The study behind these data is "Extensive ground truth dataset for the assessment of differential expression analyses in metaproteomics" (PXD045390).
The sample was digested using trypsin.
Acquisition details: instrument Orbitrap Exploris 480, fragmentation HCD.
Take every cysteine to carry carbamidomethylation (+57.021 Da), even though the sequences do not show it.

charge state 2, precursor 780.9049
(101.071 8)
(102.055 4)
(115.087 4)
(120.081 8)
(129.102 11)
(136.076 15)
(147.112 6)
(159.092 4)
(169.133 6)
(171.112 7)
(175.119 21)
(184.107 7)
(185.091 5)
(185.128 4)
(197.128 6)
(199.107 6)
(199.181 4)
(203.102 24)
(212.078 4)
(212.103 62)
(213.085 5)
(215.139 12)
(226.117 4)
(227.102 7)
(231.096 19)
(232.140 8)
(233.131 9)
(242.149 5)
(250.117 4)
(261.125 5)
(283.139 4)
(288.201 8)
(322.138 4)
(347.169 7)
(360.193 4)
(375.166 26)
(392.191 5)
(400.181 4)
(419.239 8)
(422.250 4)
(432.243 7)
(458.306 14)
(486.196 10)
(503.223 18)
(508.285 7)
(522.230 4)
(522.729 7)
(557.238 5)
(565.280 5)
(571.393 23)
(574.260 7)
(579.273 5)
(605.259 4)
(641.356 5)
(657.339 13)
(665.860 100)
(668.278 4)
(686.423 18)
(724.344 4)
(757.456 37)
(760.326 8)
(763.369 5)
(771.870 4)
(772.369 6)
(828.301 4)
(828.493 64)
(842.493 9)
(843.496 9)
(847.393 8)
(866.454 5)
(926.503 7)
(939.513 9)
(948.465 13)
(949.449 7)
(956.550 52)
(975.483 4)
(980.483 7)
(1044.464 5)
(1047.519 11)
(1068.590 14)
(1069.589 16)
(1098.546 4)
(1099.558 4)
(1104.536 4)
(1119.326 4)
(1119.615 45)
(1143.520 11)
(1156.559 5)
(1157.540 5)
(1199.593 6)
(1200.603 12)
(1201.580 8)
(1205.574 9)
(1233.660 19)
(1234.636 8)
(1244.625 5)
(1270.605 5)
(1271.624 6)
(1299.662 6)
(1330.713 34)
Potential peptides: {"TEPNYQAADLGLIR": 0.99}
Modified residues: none
Elemental formula: C68H109N19O23
Calculated mass: 1559.7944 Da
Precursor error: +0.6 ppm
Matched intensity: 59%
Bond coverage: 11 of 13
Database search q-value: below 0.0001
Measured neutral mass: 1559.795 Da
Residues the ladder does not order: T1-E2, G11-L12
Explained peaks: 101.071 (Imm-Q), 102.055 (Imm-E), 136.076 (Imm-Y), 171.112 (internal LG), 175.119 (y1), 184.107 (internal PN-CO), 199.107 (internal EP-CO), 203.102 (a2), 212.103 (internal PN), 213.085 (b2-H2O), 227.102 (internal EP), 231.096 (b2), 288.201 (y2), 375.166 (internal PNY), 458.306 (y4), 503.223 (internal PNYQ), 571.393 (y5), 574.260 (internal PNYQA), 605.259 (b5), 657.339 (y12-NH3++), 665.860 (y12++), 686.423 (y6), 757.456 (y7), 828.493 (y8), 956.550 (y9), 1119.615 (y10), 1233.660 (y11), 1330.713 (y12)